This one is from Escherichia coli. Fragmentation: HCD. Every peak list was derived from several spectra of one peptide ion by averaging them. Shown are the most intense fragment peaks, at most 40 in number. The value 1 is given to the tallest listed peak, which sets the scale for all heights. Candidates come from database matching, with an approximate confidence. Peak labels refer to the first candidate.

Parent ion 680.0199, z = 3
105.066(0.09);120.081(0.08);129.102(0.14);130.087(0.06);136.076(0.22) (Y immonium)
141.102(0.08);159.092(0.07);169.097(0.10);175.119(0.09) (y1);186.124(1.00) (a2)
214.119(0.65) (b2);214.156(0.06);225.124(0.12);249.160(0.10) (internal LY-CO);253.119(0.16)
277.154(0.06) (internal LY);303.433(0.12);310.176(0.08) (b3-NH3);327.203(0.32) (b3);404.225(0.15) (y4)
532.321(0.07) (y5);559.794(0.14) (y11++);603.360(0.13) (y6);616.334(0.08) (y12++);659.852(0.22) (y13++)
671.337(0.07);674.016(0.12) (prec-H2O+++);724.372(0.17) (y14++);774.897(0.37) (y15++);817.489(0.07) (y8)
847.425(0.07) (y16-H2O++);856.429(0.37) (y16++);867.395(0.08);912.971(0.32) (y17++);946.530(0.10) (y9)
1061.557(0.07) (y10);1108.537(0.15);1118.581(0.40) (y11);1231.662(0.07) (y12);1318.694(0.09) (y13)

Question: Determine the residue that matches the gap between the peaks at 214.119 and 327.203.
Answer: A residue mass of 113.084, that of leucine or isoleucine (L/I), matches the observed gap of 113.084.

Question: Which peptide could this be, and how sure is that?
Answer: NVLYTESIGDETIAKTAGR
Confidence: confident, 99%

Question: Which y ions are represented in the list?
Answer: y1, y4, y5, y6, y8, y9, y10, y11, y12, y13, y14, y15, y16 and y17.